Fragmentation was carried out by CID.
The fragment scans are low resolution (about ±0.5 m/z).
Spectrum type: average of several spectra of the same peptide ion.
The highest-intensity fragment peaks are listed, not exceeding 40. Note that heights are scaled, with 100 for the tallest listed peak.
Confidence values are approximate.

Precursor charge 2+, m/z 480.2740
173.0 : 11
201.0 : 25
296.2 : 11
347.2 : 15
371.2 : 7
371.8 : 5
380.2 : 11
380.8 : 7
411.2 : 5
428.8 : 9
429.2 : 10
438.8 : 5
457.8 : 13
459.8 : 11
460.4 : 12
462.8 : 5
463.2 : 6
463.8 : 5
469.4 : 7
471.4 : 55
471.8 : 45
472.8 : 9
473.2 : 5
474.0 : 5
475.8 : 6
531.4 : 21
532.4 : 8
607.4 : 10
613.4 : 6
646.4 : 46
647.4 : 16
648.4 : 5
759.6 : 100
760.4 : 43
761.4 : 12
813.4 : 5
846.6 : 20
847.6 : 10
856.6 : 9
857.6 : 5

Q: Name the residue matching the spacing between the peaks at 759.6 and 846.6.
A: Spacing 87.0 -> serine (S), residue mass 87.0.

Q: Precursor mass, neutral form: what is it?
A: Result 958.533 Da; calc: (m/z − 1.00728) × 2.

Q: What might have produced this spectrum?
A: LSLDALAEK
Confidence: 0.99

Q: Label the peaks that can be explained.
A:
347.2: y3
460.4: y4
531.4: y5
646.4: y6
759.6: y7
380.2: y7++
846.6: y8
201.0: b2
429.2: b4
613.4: b6
813.4: b8
371.2: y7-H2O++
296.2: b3-H2O
411.2: b4-H2O
173.0: a2
471.4: p-H2O++
532.4: y5 isotope
647.4: y6 isotope
760.4: y7 isotope
847.6: y8 isotope

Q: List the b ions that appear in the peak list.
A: b2, b4, b6 and b8.

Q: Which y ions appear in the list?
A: y3, y4, y5, y6, y7 and y8.